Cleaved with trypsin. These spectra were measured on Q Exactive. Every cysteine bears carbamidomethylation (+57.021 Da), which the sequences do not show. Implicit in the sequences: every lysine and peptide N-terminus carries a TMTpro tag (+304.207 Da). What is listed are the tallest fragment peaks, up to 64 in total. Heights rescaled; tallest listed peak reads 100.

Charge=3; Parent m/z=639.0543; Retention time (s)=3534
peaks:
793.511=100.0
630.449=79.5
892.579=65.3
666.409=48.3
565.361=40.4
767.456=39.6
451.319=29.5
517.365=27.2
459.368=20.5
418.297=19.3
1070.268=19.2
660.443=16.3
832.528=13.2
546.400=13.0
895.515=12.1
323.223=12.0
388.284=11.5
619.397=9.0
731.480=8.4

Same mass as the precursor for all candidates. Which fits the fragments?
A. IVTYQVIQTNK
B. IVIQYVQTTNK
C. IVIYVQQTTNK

C, IVIYVQQTTNK. b and y ions matched in the spectrum: 5 for A, 8 for B and 10 for C.

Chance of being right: 99%
Assigned peaks: 418.30 b1, 451.32 y1, 517.37 b2, 565.36 y2, 630.45 b3, 666.41 y3, 767.46 y4, 793.51 b4, 892.58 b5, 895.52 y5